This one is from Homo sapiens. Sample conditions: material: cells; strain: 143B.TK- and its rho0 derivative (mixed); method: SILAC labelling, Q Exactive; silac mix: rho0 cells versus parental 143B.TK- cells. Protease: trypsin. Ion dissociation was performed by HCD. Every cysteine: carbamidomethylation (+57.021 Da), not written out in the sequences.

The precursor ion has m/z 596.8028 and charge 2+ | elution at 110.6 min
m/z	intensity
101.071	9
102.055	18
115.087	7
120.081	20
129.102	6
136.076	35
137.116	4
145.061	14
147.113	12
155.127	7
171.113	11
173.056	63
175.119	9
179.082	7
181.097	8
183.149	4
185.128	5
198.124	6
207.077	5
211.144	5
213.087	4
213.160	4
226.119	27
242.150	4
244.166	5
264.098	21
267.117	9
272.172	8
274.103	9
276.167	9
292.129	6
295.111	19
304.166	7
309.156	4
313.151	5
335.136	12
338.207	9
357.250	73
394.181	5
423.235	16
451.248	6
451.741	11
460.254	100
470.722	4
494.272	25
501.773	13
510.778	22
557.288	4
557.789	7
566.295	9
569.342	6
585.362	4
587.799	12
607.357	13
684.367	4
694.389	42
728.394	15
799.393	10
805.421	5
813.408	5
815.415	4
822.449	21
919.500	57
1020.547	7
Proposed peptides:
  (+43.01)-ETPQSLAFTR (secure, 99%)
Modifications: carbamylation on the N-terminus
Formula: C51H81N15O18
Error: +2.2 ppm
Matched intensity: 59%
Cleavages seen: 9 of 9
Source protein: Tight junction protein 2 (TJP2, Q9UDY2)
Organism: Homo sapiens
Neutral mass: 1191.591 Da
Residues whose order the peaks leave open: none
Identified fragments: 101.071: immonium Q, 102.055: immonium E, 120.081: immonium F, 145.061: a1, 173.056: b1, 175.119: y1, 185.128: internal-LA, 198.124: internal-PQ-CO, 226.119: internal-PQ, 274.103: b2, 276.167: y2, 313.151: internal-PQS, 423.235: y3, 451.248: y8-H2O²⁺, 451.741: y8-NH3²⁺, 460.254: y8²⁺, 494.272: y4, 501.773: y9-H2O²⁺, 510.778: y9²⁺, 587.799: precursor-H2O²⁺, 607.357: y5, 694.389: y6, 805.421: y7-NH3, 822.449: y7, 919.500: y8, 1020.547: y9